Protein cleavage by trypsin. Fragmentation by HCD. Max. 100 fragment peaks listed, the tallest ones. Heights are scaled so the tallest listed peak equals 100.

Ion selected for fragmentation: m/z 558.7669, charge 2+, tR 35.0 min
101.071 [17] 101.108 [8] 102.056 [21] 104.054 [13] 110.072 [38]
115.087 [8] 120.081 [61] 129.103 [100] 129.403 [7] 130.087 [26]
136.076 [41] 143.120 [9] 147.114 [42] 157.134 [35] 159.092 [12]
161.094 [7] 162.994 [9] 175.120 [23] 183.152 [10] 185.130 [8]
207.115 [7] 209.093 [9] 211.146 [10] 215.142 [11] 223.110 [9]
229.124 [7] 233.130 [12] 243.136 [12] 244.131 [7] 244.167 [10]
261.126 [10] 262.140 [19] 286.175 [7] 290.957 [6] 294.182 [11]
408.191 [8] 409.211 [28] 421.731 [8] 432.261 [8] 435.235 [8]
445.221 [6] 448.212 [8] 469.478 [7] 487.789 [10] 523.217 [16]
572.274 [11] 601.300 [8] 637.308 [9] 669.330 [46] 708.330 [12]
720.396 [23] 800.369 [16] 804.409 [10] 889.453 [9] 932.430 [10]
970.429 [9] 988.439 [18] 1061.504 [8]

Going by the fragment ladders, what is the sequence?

A neutral mass of 1115.519 Da follows from the precursor at m/z 558.7669 with charge 2+.

y ions: C-terminus first, starting mass water plus a proton (19.018):
y1 147.114: +128.096 = K
y2 262.140: +115.026 = D
y3 409.211: +147.071 = F
y4 572.274: +163.063 = Y
y5 669.330: +97.056 = P
y6 800.369: +131.039 = M
y8 988.439: +188.070 = perhaps G + M, or S + T (order unknown)
Beyond the last y ion, up to the whole peptide (MH+): 128.09 = K

b series (read from the N-terminus; start 1.007, a proton):
b 448.212: +447.205 = a gap, not read here
b 708.330: +260.118 = perhaps L/I + M(+15.99), or P + Y (order unknown)
b 970.429: +262.099 = perhaps D + F, or M + M (order unknown)
(MH+ - H2O) less the final b ion: 128.09 = K

Sequence with mass gaps: K[gap 188.070]MPYFDK.

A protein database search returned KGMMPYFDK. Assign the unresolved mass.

188.070: GM, 188.062 by calculation
Its calculated mass is 1115.514 Da, and the precursor gives 1115.519.

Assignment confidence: 0.99
Fragment ions: 101.108 a1, 104.054 immonium M, 120.081 immonium F, 129.103 y1-H2O, 130.087 y1-NH3, 136.076 immonium Y, 147.114 y1, 244.131 y2-H2O, 262.140 y2, 409.211 y3, 448.212 b4, 572.274 y4, 669.330 y5, 708.330 b6, 800.369 y6, 970.429 b8, 988.439 y8